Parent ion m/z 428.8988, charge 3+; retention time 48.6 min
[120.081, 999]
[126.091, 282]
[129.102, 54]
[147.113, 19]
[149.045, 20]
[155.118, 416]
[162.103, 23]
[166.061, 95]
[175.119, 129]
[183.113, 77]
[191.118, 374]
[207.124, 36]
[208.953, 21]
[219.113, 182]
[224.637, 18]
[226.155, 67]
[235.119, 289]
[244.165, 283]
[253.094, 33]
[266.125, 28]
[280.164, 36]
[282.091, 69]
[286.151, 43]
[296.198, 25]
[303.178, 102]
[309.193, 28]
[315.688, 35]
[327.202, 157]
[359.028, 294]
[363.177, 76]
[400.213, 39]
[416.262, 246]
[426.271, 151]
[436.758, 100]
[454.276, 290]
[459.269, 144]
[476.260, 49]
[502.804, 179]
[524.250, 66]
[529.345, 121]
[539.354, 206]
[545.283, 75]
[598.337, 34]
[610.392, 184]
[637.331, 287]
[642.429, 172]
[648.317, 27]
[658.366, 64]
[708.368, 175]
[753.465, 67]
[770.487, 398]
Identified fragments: {"175.12": "y1 +R", "303.18": "y2 +Q", "416.26": "y3 +L", "529.35": "y4 +L", "642.43": "y5 +L", "770.49": "y6 +Q", "454.28": "y7^2+ +H", "502.80": "y8^2+ +P", "286.15": "y2-NH3", "753.47": "y6-NH3", "183.11": "b2-H3PO4", "280.16": "b3-H3PO4", "545.28": "b5-H3PO4", "658.37": "b6-H3PO4", "253.09": "a2", "363.18": "int(PHQ)", "476.26": "int(LPHQ)"}
Likeliest peptide: S(ph)LPHQLLLQR, probability 0.99
Formula: C54H94N17O17P; Monoisotopic mass: 1283.6751 Da; Mass error: -0.4 ppm; Explained intensity: 29%; Source protein: SH3 and multiple ankyrin repeat domains protein 3 (SHANK3, Q9BYB0); Protein positions: 470-479; Observed mass: 1283.675 Da

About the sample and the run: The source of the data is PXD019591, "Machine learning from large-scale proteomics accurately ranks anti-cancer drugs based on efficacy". Derived from Homo sapiens. Recorded for this sample: material: cancer cell line. The digest was prepared with trypsin. Instrument for these spectra: Q Exactive Plus.